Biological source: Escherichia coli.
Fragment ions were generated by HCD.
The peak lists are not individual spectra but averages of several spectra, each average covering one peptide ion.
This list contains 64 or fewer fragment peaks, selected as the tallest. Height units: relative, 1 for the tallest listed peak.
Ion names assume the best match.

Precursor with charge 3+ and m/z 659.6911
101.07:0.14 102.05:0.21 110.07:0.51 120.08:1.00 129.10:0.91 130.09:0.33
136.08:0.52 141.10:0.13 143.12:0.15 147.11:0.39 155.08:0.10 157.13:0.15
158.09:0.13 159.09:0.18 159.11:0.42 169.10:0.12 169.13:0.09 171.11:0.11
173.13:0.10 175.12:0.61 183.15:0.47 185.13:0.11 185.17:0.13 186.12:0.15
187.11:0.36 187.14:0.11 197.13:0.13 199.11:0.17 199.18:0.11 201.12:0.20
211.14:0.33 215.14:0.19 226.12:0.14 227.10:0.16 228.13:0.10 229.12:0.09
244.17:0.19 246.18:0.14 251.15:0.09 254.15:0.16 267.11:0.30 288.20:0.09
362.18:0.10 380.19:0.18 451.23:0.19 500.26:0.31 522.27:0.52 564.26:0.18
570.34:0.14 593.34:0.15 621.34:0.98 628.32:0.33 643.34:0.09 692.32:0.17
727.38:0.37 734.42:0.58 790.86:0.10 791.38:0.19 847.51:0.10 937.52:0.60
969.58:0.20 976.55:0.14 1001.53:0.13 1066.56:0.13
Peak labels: 175.12 is y(1)+ +R | 564.26 is y(6)+ | 692.32 is y(7)+ +Q | 791.38 is y(8)+ +V | 1001.53 is y(10)+ +PI | 267.11 is b(2)+ +HE | 380.19 is b(3)+ +I | 451.23 is b(4)+ +A | 226.12 is b(4)++ | 522.27 is b(5)+ +A | 621.34 is b(6)+ +V | 734.42 is b(7)+ +I | 847.51 is b(8)+ +I | 976.55 is b(9)+ +E | 158.09 is y(1)-NH3+ | 500.26 is y(6)-CH4SO+ | 628.32 is y(7)-CH4SO+ | 727.38 is y(8)-CH4SO+ | 937.52 is y(10)-CH4SO+ | 1066.56 is y(11)-CH4SO+ | 362.18 is b(3)-H2O+ | 593.34 is a(6)+ | 101.07 is imm(Q) | 102.05 is imm(E) | 110.07 is imm(H)
Match: HEIAAVIIEPIVQGAGGM(ox)R
P(correct): 0.99
Close rivals: none
Mods: oxidation on M18; Stretches of unproven order: H1-E2, P10-I11, G14-M18